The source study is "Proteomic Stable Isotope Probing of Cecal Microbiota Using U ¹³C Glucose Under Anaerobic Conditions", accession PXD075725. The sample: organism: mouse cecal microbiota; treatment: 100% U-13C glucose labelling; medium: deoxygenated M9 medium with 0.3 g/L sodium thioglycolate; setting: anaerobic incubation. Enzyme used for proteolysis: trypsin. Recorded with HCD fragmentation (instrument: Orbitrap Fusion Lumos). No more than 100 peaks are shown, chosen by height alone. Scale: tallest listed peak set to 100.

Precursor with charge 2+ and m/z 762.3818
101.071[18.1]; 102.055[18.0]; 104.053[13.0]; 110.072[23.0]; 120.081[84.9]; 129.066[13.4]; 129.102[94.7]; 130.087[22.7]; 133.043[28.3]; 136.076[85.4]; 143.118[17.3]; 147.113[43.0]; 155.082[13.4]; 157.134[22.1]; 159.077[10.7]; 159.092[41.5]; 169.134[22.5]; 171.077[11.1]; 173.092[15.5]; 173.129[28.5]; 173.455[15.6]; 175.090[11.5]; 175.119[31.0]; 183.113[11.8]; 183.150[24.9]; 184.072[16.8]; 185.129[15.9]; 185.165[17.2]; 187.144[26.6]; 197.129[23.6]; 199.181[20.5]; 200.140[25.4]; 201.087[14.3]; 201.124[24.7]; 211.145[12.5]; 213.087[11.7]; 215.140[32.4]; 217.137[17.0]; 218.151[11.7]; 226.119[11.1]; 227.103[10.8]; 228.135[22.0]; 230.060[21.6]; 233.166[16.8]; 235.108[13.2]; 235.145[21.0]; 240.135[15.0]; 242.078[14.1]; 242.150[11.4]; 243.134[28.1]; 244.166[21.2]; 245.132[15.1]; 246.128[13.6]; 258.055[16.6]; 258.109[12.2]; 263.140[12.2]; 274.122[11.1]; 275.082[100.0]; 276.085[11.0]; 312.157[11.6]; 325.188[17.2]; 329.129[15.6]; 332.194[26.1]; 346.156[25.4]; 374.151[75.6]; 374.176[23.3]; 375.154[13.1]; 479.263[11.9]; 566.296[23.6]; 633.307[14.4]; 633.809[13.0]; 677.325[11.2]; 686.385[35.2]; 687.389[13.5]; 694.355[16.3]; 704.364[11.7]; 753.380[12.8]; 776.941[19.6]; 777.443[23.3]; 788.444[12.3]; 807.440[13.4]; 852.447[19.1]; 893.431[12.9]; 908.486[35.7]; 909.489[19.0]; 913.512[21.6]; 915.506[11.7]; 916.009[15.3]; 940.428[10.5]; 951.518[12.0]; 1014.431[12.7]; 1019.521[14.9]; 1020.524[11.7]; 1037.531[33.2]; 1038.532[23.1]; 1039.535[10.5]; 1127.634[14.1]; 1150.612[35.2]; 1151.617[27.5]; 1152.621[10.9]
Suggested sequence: C(+57.02)NVLETLQSFNAK
Match confidence: 0.99
Elemental formula: C65H106N18O22S; Mass error: +2.7 ppm; Intensity explained: 44%; Observed mass: 1522.749 Da
Ion assignments: 101.071 Imm-Q, 102.055 Imm-E, 120.081 Imm-F, 129.102 y1-H2O, 130.087 y1-NH3, 133.043 a1, 147.113 y1, 200.140 y2-H2O, 201.124 y2-NH3, 218.151 y2, 258.055 b2-NH3, 275.082 b2, 276.085 b2+i, 332.194 y3, 346.156 a3, 374.151 b3, 375.154 b3+i, 479.263 y4, 566.296 y5, 677.325 y6-NH3, 694.355 y6, 753.380 precursor-H2O(2+), 807.440 y7, 908.486 y8, 909.489 y8+i, 1019.521 y9-H2O, 1020.524 y9-H2O+i, 1037.531 y9, 1038.532 y9+i, 1039.535 y9+2i, 1150.612 y10, 1151.617 y10+i, 1152.621 y10+2i